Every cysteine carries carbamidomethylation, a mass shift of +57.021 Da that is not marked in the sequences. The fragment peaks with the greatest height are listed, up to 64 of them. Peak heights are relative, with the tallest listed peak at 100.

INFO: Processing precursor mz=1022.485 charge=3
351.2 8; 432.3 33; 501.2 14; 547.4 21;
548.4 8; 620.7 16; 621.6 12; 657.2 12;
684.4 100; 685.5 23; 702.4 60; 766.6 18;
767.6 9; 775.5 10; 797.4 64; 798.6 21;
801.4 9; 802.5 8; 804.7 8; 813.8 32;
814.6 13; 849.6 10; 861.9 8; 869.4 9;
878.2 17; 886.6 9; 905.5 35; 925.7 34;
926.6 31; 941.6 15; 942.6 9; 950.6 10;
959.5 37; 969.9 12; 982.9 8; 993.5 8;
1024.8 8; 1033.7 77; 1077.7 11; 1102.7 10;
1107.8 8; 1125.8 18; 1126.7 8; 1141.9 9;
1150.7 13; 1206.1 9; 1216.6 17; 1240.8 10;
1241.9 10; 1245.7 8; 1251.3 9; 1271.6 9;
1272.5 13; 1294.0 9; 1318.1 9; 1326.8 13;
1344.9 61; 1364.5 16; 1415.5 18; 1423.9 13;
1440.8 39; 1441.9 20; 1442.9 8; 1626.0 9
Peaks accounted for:
y4	432.3
y5	547.4
y6	684.4
y7	797.4
y8	925.7
y9	1024.8
y10	1125.8
y11	1240.8
y14	1626.0
y14++	813.8
y15++	878.2
y19++	1150.7
y21++	1271.6
y23++	1364.5
b7	766.6
b12	1440.8
b14++	849.6
y10-H2O	1107.8
y19-H2O++	1141.9
y22-H2O++	1326.8
b21-H2O++	1251.3
y5 M+1	548.4
y6 M+1	685.5
b7 M+1	767.6
y7 M+1	798.6
y10 M+1	1126.7
y11 M+1	1241.9
b12 M+1	1441.9
Best candidate: [-17.0265]-QKVGQLEEQCQEPCQDTVKIHDVTGR
Certainty: 99%
Other contenders: none in contention
Elemental formula: C126H205N39O46S2
Calculated mass: 3064.4342 Da
Matched intensity: 49%
Cleavages seen: 14 of 25
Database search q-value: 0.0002
Order taken from the database: Q1-V3, G4-Q5, L6-E7, E8-Q11, P13-C14, V23-R26

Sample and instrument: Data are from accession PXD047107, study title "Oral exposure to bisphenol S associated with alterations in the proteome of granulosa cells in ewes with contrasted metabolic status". The sample originates from Ovis aries. Recorded for this sample: strain: Ile-de-France; material: granulosa cells from preovulatory follicles; fraction: gel band 1. The sample was digested using trypsin. Spectra were acquired on LTQ Orbitrap Velos. Low-resolution MS/MS; allow 0.5 m/z on fragment masses.